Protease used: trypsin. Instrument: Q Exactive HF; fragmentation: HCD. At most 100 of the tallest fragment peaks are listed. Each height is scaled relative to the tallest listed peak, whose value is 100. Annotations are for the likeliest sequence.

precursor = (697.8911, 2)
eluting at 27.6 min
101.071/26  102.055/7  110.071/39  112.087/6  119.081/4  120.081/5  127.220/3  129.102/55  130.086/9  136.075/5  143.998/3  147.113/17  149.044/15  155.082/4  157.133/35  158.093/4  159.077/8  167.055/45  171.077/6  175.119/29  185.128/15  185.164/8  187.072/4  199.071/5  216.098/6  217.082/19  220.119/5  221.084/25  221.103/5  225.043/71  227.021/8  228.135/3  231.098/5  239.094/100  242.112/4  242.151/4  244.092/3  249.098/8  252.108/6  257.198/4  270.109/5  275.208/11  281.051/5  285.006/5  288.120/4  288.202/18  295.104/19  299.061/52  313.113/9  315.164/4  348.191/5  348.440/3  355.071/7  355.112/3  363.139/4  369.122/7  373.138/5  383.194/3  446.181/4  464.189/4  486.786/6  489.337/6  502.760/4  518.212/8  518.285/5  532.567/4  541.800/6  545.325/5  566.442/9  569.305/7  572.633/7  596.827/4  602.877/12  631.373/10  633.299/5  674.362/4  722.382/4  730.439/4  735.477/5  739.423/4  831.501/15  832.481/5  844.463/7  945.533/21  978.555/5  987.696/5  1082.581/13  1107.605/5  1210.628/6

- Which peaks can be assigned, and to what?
  101.071,imm(Q)
102.055,imm(E)
110.071,imm(H)
112.087,imm(R-NH3)
157.133,a2
158.093,y1-NH3
175.119,y1
185.128,b2
288.202,y2
315.164,NTV internal
518.285,y4
541.800,y9++
596.827,y10-H2O++
631.373,y5
730.439,y6
831.501,y7
945.533,y8
978.555,b9
1082.581,y9

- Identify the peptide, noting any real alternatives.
  ALQHNTVLTELR (secure)

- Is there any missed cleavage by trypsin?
  Zero.

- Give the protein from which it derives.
  Leiomodin-2 (Lmod2, Q3UHZ5), residues 298 to 309.

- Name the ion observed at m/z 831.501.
  m/z 831.501 is labelled y7, which refers to the last 7 residues (TVLTELR), charge 1+.

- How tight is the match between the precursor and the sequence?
  Compared with the calculated m/z (697.8912), the error amounts to -0.1 ppm.